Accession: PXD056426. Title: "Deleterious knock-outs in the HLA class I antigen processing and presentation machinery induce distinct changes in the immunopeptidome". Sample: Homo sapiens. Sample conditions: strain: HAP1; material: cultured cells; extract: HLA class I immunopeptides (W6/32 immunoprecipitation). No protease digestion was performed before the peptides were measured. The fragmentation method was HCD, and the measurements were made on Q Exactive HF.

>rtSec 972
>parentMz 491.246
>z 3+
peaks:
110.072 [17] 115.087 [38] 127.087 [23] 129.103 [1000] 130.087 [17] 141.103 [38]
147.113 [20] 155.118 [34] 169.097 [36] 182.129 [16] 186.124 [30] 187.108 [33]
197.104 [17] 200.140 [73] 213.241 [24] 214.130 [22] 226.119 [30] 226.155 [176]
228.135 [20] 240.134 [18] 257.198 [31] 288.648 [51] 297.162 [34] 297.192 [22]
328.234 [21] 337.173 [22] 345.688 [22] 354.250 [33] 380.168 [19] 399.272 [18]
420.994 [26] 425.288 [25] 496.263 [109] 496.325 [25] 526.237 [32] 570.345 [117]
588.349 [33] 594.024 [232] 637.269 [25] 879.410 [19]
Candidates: {"GRPQGPPQQGGHQQ": "probable, 90%"}
Calculated monoisotopic mass: 1470.7076 Da; Intensity explained: 14%; Cleavages seen: 5 of 13; Taxon: Homo sapiens; Measured neutral mass: 1470.716 Da
Ion assignments:
496.263  b5
288.648  b6-NH3 2+
297.162  b6 2+
526.237  y5
637.269  y6-NH3
337.173  b7-NH3 2+
214.130  b2
345.688  b7 2+
879.410  y8
197.104  b2-NH3
110.072  imm. H